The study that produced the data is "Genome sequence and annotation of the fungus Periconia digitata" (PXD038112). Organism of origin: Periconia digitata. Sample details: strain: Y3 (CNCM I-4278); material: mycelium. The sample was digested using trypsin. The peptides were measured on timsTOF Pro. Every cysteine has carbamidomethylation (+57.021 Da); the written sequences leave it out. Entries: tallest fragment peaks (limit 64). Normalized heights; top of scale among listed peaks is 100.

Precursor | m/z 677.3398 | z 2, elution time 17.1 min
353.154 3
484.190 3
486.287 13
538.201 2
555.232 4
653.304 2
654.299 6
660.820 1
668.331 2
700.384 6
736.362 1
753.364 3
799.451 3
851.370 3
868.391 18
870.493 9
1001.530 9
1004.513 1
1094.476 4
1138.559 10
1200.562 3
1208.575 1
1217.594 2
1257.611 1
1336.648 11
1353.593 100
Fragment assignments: y4 = 486.287, y6 +VD = 700.384, y7 +V = 799.451, y8 +A = 870.493, y9 +M = 1001.530, b3 +TNH = 353.154, b4 +M = 484.190, b5 +A = 555.232, b6 +V = 654.299, b7 +V = 753.364, b8 +D = 868.391, b10 +PE = 1094.476, b5-NH3 = 538.201, b8-NH3 = 851.370, parent-H2O++ = 668.331
Call: TNHMAVVDPELK (confident)
Precursor mass error: -8.0 ppm; Intensity explained: 40%; Protein: Glucose-methanol-choline oxidoreductase N-terminal domain-containing protein (PDIGIT_LOCUS13166, A0A9W4UQ24); Position in protein: 479-490; Taxon: Periconia digitata; Observed mass: 1352.665 Da; Order not shown by the fragments: T1-H3, P9-E10, L11-K12